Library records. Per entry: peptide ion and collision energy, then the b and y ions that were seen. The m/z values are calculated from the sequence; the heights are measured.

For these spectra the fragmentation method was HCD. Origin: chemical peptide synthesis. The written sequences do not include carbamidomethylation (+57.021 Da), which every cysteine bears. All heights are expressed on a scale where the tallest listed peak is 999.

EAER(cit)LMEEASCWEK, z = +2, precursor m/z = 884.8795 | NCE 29
147.113|30 "y1"
201.087|40 "b2"
276.155|20 "y2"
330.130|80 "b3"
462.235|110 "y3"
487.215|30 "b4"
622.265|140 "y4"
709.297|250 "y5"
780.334|280 "y6"
909.377|370 "y7"
1038.420|619 "y8"
1169.460|999 "y9"
1282.544|549 "y10"

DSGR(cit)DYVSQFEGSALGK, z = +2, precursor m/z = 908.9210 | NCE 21
147.113|40 "y1"
203.066|10 "b2"
204.134|390 "y2"
260.088|10 "b3"
317.218|160 "y3"
388.255|130 "y4"
417.173|190 "b4"
475.287|60 "y5"
532.200|140 "b5"
532.309|230 "y6"
661.352|160 "y7"
695.263|160 "b6"
779.381|60 "y14(2+)"
794.332|410 "b7"
807.892|180 "y15(2+)"
808.420|340 "y8"
851.408|50 "y16(2+)"
881.364|70 "b8"
936.479|160 "y9"
1009.422|80 "b9"
1023.511|999 "y10"
1122.579|290 "y11"
1156.491|60 "b10"
1285.642|170 "y12"
1342.555|20 "b12"
1400.669|220 "y13"
1429.587|30 "b13"
1500.624|30 "b14"
1613.708|90 "b15"

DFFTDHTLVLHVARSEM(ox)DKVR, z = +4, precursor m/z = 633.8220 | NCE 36
175.119|470 "y1"
263.103|999 "b2"
274.187|160 "y2"
332.676|120 "y5(2+)"
402.282|729 "y3"
410.171|140 "b3"
440.713|220 "y7(2+)"
448.566|270 "y11(3+)"
517.309|200 "y4"
554.282|200 "y9(2+)"
603.817|460 "y10(2+)"
636.348|200 "y16(3+)"
663.828|150 "b11(2+)"
664.345|330 "y5"
672.346|370 "y11(2+)"
674.690|110 "y17(3+)"
708.372|270 "y18(3+)"
728.888|260 "y12(2+)"
757.395|430 "y19(3+)"
778.422|250 "y13(2+)"
793.387|120 "y6"
834.964|260 "y14(2+)"
880.419|599 "y7"
885.488|370 "y15(2+)"
977.436|160 "b8"
1076.505|170 "b9"
1189.589|100 "b10"

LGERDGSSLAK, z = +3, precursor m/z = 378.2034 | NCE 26
147.113|70 "y1"
171.113|20 "b2"
218.150|60 "y2"
286.145|30 "b5(2+)"
331.234|10 "y3"
417.227|20 "y8(2+)"
418.266|10 "y4"
481.749|80 "y9(2+)"
510.259|999 "y10(2+)"
562.320|80 "y6"
677.346|10 "y7"
802.369|60 "b8"

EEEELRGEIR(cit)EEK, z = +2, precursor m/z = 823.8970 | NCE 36
147.113|849 "y1"
259.092|589 "b2"
276.155|859 "y2"
388.135|110 "b3"
405.198|909 "y3"
486.717|20 "b8(2+)"
517.178|70 "b4"
562.283|70 "y4"
630.262|20 "b5"
759.376|20 "y12(2+)"
786.363|210 "b6"
843.384|100 "b7"
861.431|30 "y7"
972.427|999 "b8"
1085.511|569 "b9"
1130.616|20 "y9"
1242.596|110 "b10"
1371.639|130 "b11"
1500.681|30 "b12"

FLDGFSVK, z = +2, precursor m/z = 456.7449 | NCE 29
147.113|50 "y1"
246.181|50 "y2"
261.160|110 "b2"
333.213|80 "y3"
376.187|20 "b3"
480.282|30 "y4"
537.303|210 "y5"
652.330|999 "y6"
765.414|320 "y7"

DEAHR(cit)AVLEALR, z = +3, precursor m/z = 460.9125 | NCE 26
175.119|110 "y1"
245.077|90 "b2"
288.203|80 "y2"
301.187|170 "y5(2+)"
305.633|20 "b5(2+)"
341.151|90 "b6(2+)"
350.721|10 "y6(2+)"
359.240|450 "y3"
390.685|40 "b7(2+)"
447.227|20 "b8(2+)"
453.173|30 "b4"
488.283|999 "y4"
533.312|30 "y9(2+)"
568.830|110 "y10(2+)"
601.367|849 "y5"
610.258|50 "b5"
681.295|360 "b6"
700.435|90 "y6"
771.472|50 "y7"
780.363|300 "b7"
893.448|30 "b8"
928.557|20 "y8"

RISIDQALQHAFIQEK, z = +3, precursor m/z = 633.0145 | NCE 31
147.113|310 "y1"
259.153|20 "y4(2+)"
270.192|20 "b2"
276.155|220 "y2"
293.171|60 "b5(2+)"
357.201|140 "b6(2+)"
392.719|250 "b7(2+)"
404.214|170 "y3"
436.735|579 "y7(2+)"
449.261|70 "b8(2+)"
470.309|90 "b4"
500.764|70 "y8(2+)"
513.291|10 "b9(2+)"
517.298|180 "y4"
557.306|90 "y9(2+)"
581.820|629 "b10(2+)"
585.336|619 "b5"
592.825|50 "y10(2+)"
617.339|999 "b11(2+)"
656.854|120 "y11(2+)"
664.366|450 "y5"
690.873|889 "b12(2+)"
713.394|450 "b6"
735.404|649 "y6"
747.415|519 "b13(2+)"
784.431|989 "b7"
811.444|390 "b14(2+)"
814.426|10 "y14(2+)"
870.968|50 "y15(2+)"
872.462|729 "y7"
875.965|240 "b15(2+)"
897.515|519 "b8"
1000.521|230 "y8"
1025.574|699 "b9"
1113.605|80 "y9"
1184.642|20 "y10"
1233.670|10 "b11"

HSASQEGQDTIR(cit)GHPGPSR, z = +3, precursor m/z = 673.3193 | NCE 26
175.119|40 "y1"
225.098|519 "b2"
257.143|40 "y5(2+)"
296.135|80 "b3"
325.672|40 "y6(2+)"
354.183|380 "y7(2+)"
359.204|70 "y3"
383.167|40 "b4"
416.225|30 "y4"
432.725|110 "y8(2+)"
470.691|40 "b9(2+)"
489.267|30 "y9(2+)"
511.226|90 "b5"
513.278|999 "y5"
521.215|190 "b10(2+)"
539.791|290 "y10(2+)"
577.757|30 "b11(2+)"
597.305|40 "y11(2+)"
640.269|160 "b6"
650.337|110 "y6"
689.845|190 "y13(2+)"
707.358|579 "y7"
753.340|599 "b14(2+)"
754.366|170 "y14(2+)"
801.866|30 "b15(2+)"
818.395|30 "y15(2+)"
825.349|60 "b8"
830.377|70 "b16(2+)"
861.911|220 "y16(2+)"
864.443|230 "y8"
897.430|559 "y17(2+)"
940.375|160 "b9"
940.946|549 "y18(2+)"
977.528|60 "y9"
1041.423|90 "b10"
1154.507|90 "b11"
1368.614|30 "b13"

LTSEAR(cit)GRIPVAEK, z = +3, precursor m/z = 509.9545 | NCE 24
147.113|10 "y1"
215.139|190 "b2"
272.160|30 "y5(2+)"
347.193|10 "y3"
436.733|20 "b8(2+)"
543.314|70 "y5"
549.325|60 "y10(2+)"
613.846|60 "y11(2+)"
656.398|10 "y6"
657.362|999 "y12(2+)"
707.886|410 "y13(2+)"
872.458|20 "b8"

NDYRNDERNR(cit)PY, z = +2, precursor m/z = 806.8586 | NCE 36
182.081|10 "y1"
230.077|140 "b2"
279.134|999 "y2"
393.140|80 "b3"
418.206|10 "y6(2+)"
532.231|170 "b8(2+)"
532.741|40 "y8(2+)"
549.242|370 "b4"
610.792|80 "y9(2+)"
667.795|40 "b10(2+)"
692.324|500 "y10(2+)"
749.837|20 "y11(2+)"
778.311|569 "b6"
835.406|100 "y6"
907.354|110 "b7"
1063.455|10 "b8"
1064.476|30 "y8"
1177.498|80 "b9"

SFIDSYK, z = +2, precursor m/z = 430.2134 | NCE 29
147.113|110 "y1"
235.108|240 "b2"
310.176|100 "y2"
386.697|20 "y6(2+)"
397.208|240 "y3"
512.235|390 "y4"
625.319|999 "y5"
772.388|80 "y6"

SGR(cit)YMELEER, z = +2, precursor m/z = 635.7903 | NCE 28
145.061|60 "b2"
175.119|60 "y1"
302.146|280 "b3"
304.162|100 "y2"
403.689|20 "y6(2+)"
433.204|150 "y3"
465.209|30 "b4"
485.221|50 "y7(2+)"
546.288|260 "y4"
675.331|460 "y5"
806.371|779 "y6"
969.435|999 "y7"

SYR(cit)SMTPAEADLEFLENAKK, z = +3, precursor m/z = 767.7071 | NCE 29
147.113|30 "y1"
251.103|250 "b2"
275.208|30 "y2"
346.245|20 "y3"
408.188|80 "b3"
425.245|20 "y7(2+)"
460.288|60 "y4"
495.220|30 "b4"
546.308|20 "y9(2+)"
589.330|70 "y5"
702.414|80 "y6"
703.862|30 "y12(2+)"
739.380|40 "y13(2+)"
787.907|999 "y14(2+)"
838.430|430 "y15(2+)"
849.483|160 "y7"
903.951|110 "y16(2+)"
947.467|390 "y17(2+)"
978.525|140 "y8"
1026.009|30 "y18(2+)"
1091.609|80 "y9"
1206.636|100 "y10"
1277.674|110 "y11"
1406.716|50 "y12"
1477.753|30 "y13"
1574.806|130 "y14"